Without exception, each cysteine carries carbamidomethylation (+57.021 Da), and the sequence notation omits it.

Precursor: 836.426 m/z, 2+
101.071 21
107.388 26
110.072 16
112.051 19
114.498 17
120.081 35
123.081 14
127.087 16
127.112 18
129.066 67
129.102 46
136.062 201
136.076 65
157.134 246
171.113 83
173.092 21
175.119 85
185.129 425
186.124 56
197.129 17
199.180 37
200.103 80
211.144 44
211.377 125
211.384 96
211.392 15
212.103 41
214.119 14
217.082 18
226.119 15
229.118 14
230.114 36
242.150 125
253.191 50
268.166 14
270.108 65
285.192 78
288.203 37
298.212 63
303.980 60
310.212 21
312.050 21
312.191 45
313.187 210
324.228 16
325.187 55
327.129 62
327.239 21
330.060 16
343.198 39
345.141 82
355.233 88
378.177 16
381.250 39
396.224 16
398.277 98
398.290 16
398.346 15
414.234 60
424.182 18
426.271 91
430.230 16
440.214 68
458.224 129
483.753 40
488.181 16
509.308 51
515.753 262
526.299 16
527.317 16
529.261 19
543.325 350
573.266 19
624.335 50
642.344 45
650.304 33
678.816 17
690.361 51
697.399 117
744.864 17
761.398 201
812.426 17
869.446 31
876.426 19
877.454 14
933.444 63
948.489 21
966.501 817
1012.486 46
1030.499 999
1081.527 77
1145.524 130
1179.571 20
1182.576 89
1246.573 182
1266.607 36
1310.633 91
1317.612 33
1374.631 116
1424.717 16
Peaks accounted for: y1+ +R at 175.119; y2+ +I at 288.203; y5+ +PGT at 543.325; y6+ +M[+15.9949] at 690.361; y7+ +A at 761.398; y8+ +D at 876.426; y9+ +G at 933.444; y10+ +P at 1030.499; y10++ at 515.753; y11+ +D at 1145.524; y11++ at 573.266; y12+ +T at 1246.573; y13+ +A at 1317.612; y14+ +G at 1374.631; b2+ +AL at 185.129; b3+ +I at 298.212; b4+ +G at 355.233; b5+ +A at 426.271; b6+ +T at 527.317; b7+ +D at 642.344; y5-NH3+ at 526.299; y7-CH4SO+ at 697.399; y8-CH4SO+ at 812.426; y9-CH4SO+ at 869.446; y9-H2O++ at 458.224; y10-CH4SO+ at 966.501; y10-H2O+ at 1012.486; y10-CH4SO++ at 483.753; y11-CH4SO+ at 1081.527; y12-CH4SO+ at 1182.576; y13-H2O++ at 650.304; y14-CH4SO+ at 1310.633; y14-H2O++ at 678.816; b6-H2O+ at 509.308; b7-H2O+ at 624.335; a2+ at 157.134; a4+ at 327.239; a5+ at 398.277; internal GA-CO at 101.071; internal GA at 129.066; internal IG at 171.113; internal AT at 173.092; internal GAT-H2O at 212.103; internal TD at 217.082; internal GAT at 230.114; internal IGA at 242.150; internal DPG at 270.108; internal IGAT at 343.198; internal GATD at 345.141; internal PGDAM[+15.9949] at 488.181
Proposed peptides:
#1 ALIGATDPGDAM[+15.9949]PGTIR: 99%
Theoretical neutral mass: 1670.8298 Da
Intensity explained: 74%
Order taken from the database: A1-L2, P13-T15

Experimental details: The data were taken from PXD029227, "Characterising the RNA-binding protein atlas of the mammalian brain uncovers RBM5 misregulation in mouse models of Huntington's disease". Species sampled: Mus musculus. Sample conditions: material: brain hemisphere dissociated cells; genotype: wild type (R6/2 littermate); treatment: not cross-linked; extract: oligo(dT) pull-down of RNA-bound peptides; method: Q Exactive HF, C18 nanoLC, DDA. Digestion enzyme: trypsin. Fragmentation mode: HCD.